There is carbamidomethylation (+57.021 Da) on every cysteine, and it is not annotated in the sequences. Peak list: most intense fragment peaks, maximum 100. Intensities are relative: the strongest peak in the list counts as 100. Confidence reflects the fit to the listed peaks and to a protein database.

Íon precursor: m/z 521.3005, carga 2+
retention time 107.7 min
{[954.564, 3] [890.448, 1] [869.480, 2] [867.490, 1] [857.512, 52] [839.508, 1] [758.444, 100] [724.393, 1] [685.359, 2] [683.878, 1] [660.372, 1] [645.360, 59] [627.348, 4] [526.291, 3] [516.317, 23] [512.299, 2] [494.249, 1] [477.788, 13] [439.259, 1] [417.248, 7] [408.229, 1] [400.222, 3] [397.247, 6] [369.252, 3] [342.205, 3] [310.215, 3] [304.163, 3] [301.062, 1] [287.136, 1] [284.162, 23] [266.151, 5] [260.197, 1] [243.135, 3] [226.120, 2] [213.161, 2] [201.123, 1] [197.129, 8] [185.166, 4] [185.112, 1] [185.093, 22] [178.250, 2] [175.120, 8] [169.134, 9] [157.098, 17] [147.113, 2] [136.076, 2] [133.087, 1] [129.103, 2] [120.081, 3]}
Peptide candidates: {"SPVLEVLER": "99%"}
Mods: none; Precursor mass error: -0.2 ppm; Share of listed intensity explained: 93%; Backbone bonds with an ion: 8 of 8; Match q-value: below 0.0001; Taxon: Caenorhabditis elegans; Precursor neutral mass: 1040.586 Da
Peak annotations: 175.120 is y(1) +R; 304.163 is y(2) +E; 417.248 is y(3) +L; 516.317 is y(4) +V; 645.360 is y(5) +E; 758.444 is y(6) +L; 857.512 is y(7) +V; 954.564 is y(8) +P; 477.788 is y(8)^2; 185.093 is b(2) +SP; 284.162 is b(3) +V; 397.247 is b(4) +L; 526.291 is b(5) +E; 867.490 is b(8) +VLE; 287.136 is y(2)-NH3; 400.222 is y(3)-NH3; 627.348 is y(5)-H2O; 839.508 is y(7)-H2O; 266.151 is b(3)-H2O; 157.098 is a(2); 369.252 is a(4); 512.299 is parent-H2O^2; 169.134 is int(PV-CO); 185.166 is int(VL-CO); 197.129 is int(PV); 213.161 is int(VL); 243.135 is int(LE); 310.215 is int(PVL); 342.205 is int(VLE); 439.259 is int(PVLE)

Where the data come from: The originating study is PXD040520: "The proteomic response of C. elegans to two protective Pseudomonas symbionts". In terms of species, the sample is from Caenorhabditis elegans. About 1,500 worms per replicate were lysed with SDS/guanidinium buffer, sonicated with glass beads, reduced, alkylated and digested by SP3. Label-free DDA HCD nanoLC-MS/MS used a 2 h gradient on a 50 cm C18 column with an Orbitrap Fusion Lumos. Experimental condition: material: whole body; genotype: wild type; treatment: Pseudomonas lurida MYb11; time: 12 h post L4 (young adult); medium: peptone-free medium plates. Proteins were subjected to digestion with trypsin. Peptides were fragmented with HCD and the spectra were recorded on Orbitrap Fusion Lumos.